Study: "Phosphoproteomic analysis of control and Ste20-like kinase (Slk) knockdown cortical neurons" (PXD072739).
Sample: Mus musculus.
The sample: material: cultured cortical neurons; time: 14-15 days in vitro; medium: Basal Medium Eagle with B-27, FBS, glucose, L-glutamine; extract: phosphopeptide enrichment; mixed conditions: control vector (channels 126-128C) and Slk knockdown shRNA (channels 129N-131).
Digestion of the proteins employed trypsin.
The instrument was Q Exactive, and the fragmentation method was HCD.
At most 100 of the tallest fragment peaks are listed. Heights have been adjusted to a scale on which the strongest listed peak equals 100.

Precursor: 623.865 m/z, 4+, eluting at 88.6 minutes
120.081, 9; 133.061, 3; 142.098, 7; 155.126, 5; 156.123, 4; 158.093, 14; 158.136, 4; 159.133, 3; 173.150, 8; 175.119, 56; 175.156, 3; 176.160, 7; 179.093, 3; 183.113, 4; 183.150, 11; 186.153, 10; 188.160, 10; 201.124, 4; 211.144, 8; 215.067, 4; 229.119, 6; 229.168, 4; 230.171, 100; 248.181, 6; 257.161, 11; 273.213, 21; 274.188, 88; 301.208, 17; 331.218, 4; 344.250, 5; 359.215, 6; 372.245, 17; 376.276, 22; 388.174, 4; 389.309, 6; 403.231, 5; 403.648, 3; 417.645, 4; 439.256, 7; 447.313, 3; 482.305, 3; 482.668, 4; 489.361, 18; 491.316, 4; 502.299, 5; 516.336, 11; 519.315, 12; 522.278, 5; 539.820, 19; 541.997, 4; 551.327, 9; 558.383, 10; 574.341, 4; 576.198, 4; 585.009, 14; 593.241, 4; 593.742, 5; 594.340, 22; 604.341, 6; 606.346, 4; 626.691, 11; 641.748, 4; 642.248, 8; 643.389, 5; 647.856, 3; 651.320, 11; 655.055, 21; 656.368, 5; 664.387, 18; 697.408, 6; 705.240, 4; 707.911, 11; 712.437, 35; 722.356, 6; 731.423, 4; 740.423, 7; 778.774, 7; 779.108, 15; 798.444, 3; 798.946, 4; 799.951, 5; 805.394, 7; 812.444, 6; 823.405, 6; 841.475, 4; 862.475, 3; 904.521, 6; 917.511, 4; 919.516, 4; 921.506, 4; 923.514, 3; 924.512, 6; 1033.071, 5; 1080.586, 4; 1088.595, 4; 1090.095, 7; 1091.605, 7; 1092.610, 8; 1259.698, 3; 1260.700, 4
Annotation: 175.119 [y1], 274.188 [y2], 403.231 [y3], 502.299 [y4], 712.437 [y6], 841.475 [y7], 643.389 [y9^2], 707.911 [y10^2], 731.423 [y15^3], 301.208 [b1], 372.245 [b2], 519.315 [b3], 606.346 [b4], 482.305 [b5^2], 539.820 [b6^2], 604.341 [b7^2], 647.856 [b8^2], 551.327 [b9^3], 594.340 [b10^3], 626.691 [b11^3], 664.387 [b12^3], 697.408 [b13^3], 740.423 [b14^3], 158.093 [y1-NH3], 257.161 [y2-NH3], 273.213 [a1], 344.250 [a2], 491.316 [a3], 183.150 [int PI-CO], 201.124 [int VE-CO], 211.144 [int PI], 229.119 [int VE], 439.256 [int EPIV], 574.341 [int ESK(+229.16)], 120.081 [Imm-F], 230.171 [whole tag]
Peptide: (+229.16)-AAFSK(+229.16)DESK(+229.16)EPIVEVR (confidence 99%)
Modifications: a TMT 6/10/11-plex tag on the N-terminus, a TMT 6/10/11-plex tag on K5 and a TMT 6/10/11-plex tag on K9
Chemical formula: C103[13C]12H189N24[15N]3O33
Explained intensity: 59%
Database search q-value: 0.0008
Taxon: Mus musculus
Measured neutral mass: 2491.431 Da